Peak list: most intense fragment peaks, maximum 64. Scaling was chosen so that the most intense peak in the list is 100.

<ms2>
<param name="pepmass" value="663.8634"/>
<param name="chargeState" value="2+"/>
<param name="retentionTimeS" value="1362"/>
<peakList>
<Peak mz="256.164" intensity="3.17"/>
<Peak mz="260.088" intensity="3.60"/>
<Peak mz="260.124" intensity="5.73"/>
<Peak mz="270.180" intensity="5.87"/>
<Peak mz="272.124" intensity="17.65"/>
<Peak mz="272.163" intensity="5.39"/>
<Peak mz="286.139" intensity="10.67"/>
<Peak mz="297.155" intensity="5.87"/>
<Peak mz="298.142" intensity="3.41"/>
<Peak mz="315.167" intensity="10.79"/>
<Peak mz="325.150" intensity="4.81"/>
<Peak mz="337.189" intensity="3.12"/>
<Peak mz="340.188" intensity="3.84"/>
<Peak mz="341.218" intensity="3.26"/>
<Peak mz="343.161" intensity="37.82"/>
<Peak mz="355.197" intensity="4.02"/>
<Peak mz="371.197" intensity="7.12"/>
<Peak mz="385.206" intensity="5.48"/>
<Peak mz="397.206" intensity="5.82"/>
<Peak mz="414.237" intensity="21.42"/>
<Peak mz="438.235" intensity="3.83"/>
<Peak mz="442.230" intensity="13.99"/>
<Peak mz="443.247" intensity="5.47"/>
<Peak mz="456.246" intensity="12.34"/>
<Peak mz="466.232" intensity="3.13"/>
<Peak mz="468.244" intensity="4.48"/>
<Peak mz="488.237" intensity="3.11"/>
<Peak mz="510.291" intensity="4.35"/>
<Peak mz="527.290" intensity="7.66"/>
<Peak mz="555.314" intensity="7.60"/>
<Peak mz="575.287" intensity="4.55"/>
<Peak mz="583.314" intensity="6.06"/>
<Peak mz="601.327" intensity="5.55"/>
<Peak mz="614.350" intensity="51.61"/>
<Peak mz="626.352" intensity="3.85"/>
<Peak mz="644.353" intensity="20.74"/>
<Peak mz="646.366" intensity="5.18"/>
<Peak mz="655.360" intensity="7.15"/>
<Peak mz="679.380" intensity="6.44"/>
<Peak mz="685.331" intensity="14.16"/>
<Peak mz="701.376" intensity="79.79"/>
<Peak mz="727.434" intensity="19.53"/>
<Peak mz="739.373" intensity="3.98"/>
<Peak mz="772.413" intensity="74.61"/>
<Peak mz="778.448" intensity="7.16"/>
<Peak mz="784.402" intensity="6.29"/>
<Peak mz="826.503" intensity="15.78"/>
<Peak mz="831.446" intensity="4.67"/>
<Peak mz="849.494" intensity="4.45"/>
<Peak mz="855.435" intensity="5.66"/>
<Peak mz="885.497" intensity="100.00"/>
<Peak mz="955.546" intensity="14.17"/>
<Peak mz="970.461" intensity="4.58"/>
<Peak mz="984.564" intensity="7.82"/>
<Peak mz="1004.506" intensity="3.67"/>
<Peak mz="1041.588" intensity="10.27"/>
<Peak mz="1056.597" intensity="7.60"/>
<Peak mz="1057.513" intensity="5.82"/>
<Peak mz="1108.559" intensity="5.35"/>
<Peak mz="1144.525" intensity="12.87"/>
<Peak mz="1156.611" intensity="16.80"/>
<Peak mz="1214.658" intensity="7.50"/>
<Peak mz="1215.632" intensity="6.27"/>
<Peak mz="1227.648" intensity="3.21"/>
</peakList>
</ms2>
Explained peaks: 644.35: y5; 701.38: y6 +G; 772.41: y7 +A; 885.50: y8 +L; 984.56: y9 +V; 1041.59: y10 +G; 1156.61: y11 +D; 1227.65: y12 +A; 286.14: b3 +VAD; 343.16: b4 +G; 442.23: b5 +V; 555.31: b6 +L; 626.35: b7 +A; 325.15: b4-H2O; 315.17: a4; 414.24: a5; 270.18: int(GVL); 272.12: int(DGV); 341.22: int(GVLA); 385.21: int(DGVL)
Peptide: VADGVLAGPC(cam)LVR
Est. probability: 0.99
Other possibilities: none found
PTMs: carbamidomethylation on C10 | Molecular formula: C57H99N17O17S | Monoisotopic mass: 1325.7126 Da | Precursor mass error: -0.2 ppm | Explained intensity: 58% | Bond coverage: 8 of 12 | Protein: Serine/threonine protein kinase (HNV28_19085, A0A7Y4MRW2) | Residues: 60-72 | Protein's organism: Myxococcus xanthus

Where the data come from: The specimen is from Myxococcus xanthus. Conditions of this sample: material: cells; treatment: biotin 100 µM and cephalexin 35 µg/ml; time: 4 h; medium: 1% CTT liquid medium; extract: streptavidin enrichment of biotinylated proteins, on-bead tryptic digest. The digest was prepared with trypsin. Note that the data were acquired on Orbitrap Exploris 480 with HCD fragmentation.